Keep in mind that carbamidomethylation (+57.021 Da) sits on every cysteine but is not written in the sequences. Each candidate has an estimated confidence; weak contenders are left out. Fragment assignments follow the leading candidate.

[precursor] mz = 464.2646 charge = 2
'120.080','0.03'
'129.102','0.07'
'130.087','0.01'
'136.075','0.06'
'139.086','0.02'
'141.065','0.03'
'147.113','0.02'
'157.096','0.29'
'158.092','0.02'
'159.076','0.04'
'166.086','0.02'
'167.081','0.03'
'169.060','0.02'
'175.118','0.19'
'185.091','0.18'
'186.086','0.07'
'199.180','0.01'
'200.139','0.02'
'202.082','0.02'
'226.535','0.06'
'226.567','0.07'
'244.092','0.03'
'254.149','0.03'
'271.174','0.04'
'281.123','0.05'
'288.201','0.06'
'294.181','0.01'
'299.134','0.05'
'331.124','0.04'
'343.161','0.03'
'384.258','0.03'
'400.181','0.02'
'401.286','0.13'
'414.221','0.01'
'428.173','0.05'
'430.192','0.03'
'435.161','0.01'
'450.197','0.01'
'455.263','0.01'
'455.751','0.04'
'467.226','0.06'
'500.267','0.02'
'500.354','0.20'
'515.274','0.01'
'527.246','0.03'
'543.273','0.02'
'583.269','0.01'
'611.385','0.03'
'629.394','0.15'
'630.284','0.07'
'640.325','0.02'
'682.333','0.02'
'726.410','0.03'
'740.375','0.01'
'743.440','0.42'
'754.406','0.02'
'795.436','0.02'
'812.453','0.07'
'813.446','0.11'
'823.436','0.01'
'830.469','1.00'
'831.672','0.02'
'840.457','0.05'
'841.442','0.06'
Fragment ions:
175.118	y1 +R
288.201	y2 +I
401.286	y3 +I
500.354	y4 +V
629.394	y5 +E
743.440	y6 +N
830.469	y7 +S
185.091	b2 +PS
299.134	b3 +N
428.173	b4 +E
527.246	b5 +V
640.325	b6 +I
158.092	y1-NH3
271.174	y2-NH3
384.258	y3-NH3
611.385	y5-H2O
726.410	y6-NH3
812.453	y7-H2O
813.446	y7-NH3
167.081	b2-H2O
281.123	b3-H2O
157.096	a2
400.181	a4
455.263	p-H2O++
455.751	p-NH3++
202.082	int. SN
244.092	int. NE
331.124	int. SNE
343.161	int. NEV
430.192	int. SNEV
Sequences that fit:
  PSNEVIIR | 0.99
Modified residues: none | Molecular formula: C40H70N12O13 | Precursor error: -4.2 ppm | Matched intensity: 77% | Bond coverage: 7 of 7 | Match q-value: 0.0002

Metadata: Species sampled: Fervidobacterium pennivorans DSM 9078. Conditions of this sample: strain: DSM 9078; genome: CP003260. The sample was digested using trypsin. Measured on Orbitrap Exploris 480.